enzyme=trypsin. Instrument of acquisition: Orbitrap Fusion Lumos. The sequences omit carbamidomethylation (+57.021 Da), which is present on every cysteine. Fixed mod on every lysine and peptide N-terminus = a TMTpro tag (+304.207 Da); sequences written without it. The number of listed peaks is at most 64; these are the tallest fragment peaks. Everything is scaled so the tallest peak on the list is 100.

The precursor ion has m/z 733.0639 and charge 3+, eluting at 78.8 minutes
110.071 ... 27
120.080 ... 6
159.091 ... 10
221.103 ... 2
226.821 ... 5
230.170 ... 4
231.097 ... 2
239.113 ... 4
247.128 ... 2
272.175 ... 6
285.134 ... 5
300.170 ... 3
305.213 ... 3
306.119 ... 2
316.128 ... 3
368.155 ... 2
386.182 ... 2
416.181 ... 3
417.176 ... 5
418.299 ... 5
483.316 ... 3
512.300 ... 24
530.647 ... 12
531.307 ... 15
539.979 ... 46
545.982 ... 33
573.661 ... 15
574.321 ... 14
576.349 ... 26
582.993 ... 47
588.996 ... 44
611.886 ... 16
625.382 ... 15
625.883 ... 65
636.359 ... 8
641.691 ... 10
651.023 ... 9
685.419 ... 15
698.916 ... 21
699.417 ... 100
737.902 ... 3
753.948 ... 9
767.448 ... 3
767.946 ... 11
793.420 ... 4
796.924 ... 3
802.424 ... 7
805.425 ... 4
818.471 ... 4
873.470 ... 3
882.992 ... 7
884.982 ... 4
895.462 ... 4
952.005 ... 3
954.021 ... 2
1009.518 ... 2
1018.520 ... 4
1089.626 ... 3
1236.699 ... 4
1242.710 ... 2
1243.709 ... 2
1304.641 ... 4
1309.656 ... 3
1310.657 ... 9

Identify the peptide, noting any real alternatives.
IDKEGVFHTEWLD, near certain

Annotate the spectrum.
247.128,y2+
418.299,b1+
483.316,b3++
576.349,b5++
625.883,b6++
699.417,b7++
767.946,b8++
818.471,b9++
882.992,b10++
368.155,int. HTE
386.182,int. FHT
417.176,int. TEW
110.071,immonium H
120.080,immonium F
159.091,immonium W
305.213,intact tag

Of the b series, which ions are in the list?
b1, b3, b5, b6, b7, b8, b9 and b10.